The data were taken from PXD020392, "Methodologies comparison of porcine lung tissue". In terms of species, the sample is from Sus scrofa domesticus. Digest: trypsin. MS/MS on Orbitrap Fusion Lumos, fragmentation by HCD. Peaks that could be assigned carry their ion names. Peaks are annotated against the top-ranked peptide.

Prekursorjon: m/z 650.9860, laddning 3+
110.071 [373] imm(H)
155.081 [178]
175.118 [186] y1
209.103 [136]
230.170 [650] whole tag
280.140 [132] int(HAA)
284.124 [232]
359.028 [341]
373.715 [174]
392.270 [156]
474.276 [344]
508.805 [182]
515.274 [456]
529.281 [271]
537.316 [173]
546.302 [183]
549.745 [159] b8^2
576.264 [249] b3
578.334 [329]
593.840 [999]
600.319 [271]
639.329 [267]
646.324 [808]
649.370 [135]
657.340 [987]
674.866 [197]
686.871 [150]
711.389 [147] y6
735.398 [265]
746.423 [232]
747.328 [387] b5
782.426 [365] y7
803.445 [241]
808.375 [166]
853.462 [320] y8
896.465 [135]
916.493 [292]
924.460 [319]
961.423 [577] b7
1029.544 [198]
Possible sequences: {"(+229.16)-AC(+57.02)DGNVDHAAAHITNR": 0.90}
Mods: a TMT 6/10/11-plex tag on the N-terminus and carbamidomethylation on C2; Molecular formula: C76[13C]4H128N27[15N]O27S; Calculated monoisotopic mass: 1949.9329 Da; Explained intensity: 29%; Bonds covered: 7 of 15; Protein match: NEDD8 ultimate buster 1 (NUB1, A0A0B8RTF0); Protein positions: 398-413; Organism: Sus scrofa; Observed mass: 1949.936 Da; Order taken from the database: A1-D3, G4-N5, V6-D7, A11-N15